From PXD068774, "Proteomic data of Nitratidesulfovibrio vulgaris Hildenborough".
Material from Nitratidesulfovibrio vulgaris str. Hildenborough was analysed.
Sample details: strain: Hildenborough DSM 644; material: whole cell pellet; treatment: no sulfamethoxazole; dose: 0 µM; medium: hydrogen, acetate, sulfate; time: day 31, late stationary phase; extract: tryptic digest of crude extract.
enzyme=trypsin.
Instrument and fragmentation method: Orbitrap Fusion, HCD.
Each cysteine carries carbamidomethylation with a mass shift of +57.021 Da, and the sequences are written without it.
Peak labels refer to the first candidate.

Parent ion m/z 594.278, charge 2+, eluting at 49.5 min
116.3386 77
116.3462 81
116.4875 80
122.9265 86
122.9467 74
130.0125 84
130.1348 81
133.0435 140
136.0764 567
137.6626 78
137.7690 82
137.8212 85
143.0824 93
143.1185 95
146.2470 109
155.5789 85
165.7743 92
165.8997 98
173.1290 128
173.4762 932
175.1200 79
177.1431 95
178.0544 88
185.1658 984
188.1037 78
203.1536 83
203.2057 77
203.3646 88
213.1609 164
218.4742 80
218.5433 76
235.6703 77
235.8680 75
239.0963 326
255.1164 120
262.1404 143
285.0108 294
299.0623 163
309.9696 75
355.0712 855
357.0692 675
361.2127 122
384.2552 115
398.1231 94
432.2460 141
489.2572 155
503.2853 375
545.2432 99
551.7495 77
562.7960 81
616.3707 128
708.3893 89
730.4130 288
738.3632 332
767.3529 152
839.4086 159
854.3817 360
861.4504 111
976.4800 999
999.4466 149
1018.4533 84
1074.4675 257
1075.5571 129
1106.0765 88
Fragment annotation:
y1 +R: 175.12
y3 +WQ: 489.26
y5 +YD: 767.35
y6 +S: 854.38
y8 +GY: 1074.47
y7-H2O: 999.45
a2: 143.12
Y immonium: 136.08
Candidates:
1. LGYSYDWQR	very likely, 90%
Formula: C55H74N14O16; Theoretical neutral mass: 1186.5407 Da; Protein match: Leucine--tRNA ligase (leuS, Q72CT7); Protein's organism: Nitratidesulfovibrio vulgaris; Precursor neutral mass: 1186.541 Da; Stretches of unproven order: G2-Y3, Y5-D6, W7-Q8